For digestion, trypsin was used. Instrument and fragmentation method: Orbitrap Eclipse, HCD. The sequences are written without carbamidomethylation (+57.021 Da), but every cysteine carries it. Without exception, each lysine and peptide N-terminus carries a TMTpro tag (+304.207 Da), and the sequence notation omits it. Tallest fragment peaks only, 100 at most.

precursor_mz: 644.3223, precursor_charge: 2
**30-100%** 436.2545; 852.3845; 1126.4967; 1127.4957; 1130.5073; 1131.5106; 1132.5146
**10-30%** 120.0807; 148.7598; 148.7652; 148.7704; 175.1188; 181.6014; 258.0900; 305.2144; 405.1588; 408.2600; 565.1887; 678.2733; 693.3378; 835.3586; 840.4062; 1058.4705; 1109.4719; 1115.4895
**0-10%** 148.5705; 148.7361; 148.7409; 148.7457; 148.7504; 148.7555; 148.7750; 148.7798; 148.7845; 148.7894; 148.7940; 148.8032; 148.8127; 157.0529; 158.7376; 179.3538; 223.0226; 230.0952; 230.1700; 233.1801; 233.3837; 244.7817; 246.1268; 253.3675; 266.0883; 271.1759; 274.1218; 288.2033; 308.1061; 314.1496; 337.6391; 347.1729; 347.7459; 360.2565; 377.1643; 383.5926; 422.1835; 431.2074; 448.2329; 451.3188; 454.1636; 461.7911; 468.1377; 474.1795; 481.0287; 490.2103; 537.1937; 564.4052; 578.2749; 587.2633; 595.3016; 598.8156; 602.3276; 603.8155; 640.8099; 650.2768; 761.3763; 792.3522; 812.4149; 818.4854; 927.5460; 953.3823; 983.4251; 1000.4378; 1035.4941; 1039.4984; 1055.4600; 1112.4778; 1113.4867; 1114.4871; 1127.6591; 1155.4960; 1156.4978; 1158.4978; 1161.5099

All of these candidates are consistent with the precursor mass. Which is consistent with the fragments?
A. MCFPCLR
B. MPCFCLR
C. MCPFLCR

Option: B; peptide: MPCFCLR.

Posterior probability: 0.98
Matched peaks:
immonium F	120.0807
y1	175.1188
y2-NH3	271.1759
y2	288.2033
whole tag	305.2144
PCF internal	405.1588
a1	408.2600
y3-NH3	431.2074
b1	436.2545
y3	448.2329
CFC internal	468.1377
PCFC internal	565.1887
y4-NH3	578.2749
y4	595.3016
PCFCL internal	678.2733
b3	693.3378
a4	812.4149
y6-NH3	835.3586
b4	840.4062
y6	852.3845
b5	1000.4378